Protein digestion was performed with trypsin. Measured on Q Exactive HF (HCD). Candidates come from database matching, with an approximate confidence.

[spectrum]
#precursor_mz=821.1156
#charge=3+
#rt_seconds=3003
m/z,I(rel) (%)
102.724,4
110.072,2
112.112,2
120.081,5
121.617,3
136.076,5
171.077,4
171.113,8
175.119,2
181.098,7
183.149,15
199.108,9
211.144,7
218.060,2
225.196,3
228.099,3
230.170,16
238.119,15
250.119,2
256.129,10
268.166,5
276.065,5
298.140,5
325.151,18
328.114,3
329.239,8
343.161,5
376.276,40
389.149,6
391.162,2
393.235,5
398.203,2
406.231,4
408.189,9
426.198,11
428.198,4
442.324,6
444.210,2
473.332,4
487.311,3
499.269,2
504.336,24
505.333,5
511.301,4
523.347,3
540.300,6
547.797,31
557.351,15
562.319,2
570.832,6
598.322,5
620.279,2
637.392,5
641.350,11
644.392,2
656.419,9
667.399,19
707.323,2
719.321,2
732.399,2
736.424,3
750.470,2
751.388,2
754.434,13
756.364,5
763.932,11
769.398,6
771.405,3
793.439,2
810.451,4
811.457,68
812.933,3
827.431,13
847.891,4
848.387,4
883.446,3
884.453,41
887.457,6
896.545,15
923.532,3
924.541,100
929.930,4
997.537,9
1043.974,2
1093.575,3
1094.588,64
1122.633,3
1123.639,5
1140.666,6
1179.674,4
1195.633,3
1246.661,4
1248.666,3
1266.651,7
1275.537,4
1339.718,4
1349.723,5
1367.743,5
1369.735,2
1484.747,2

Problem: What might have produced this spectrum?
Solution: [TMT6plex]-YFTLGLPTGSTPLGC[Carbamidomethyl]YQK[TMT6plex], near certain, 99%

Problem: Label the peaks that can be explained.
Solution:
mz,ion
924.541,b6
811.457,b5
1094.588,y7
884.453,y5
376.276,y1
547.797,y7^2
504.336,y2
667.399,y3
230.170,tag ion
238.119,int. PTG-H2O
183.149,int. LP-CO
896.545,a6
827.431,y4
754.434,b4
641.350,b3
256.129,int. PTG
199.108,int. PT
997.537,y6
171.113,int. LG
211.144,int. LP
181.098,int. PT-H2O
769.398,y12^2
540.300,b2
120.081,immonium F
1367.743,b11
268.166,int. GLP
136.076,immonium Y
393.235,b1
598.322,y8^2
343.161,int. PTGS
1349.723,b11-H2O
428.198,int. PLGC[Carbamidomethyl]
1179.674,b9
1195.633,y8
487.311,y2-NH3
1122.633,b8
736.424,b4-H2O
444.210,int. PTGST
218.060,int. GC[Carbamidomethyl]
793.439,b5-H2O
499.269,y6^2
719.321,int. PLGC[Carbamidomethyl]YQ

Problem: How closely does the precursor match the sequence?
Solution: Error in ppm: +4.9 (calculated m/z 821.1116).

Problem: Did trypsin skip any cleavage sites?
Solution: No, none.

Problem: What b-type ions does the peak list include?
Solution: b1, b2, b3, b4, b5, b6, b8, b9 and b11.

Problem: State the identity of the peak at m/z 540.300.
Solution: m/z 540.300 is assigned as b2, that is, the first 2 residues (YF), charge 1+.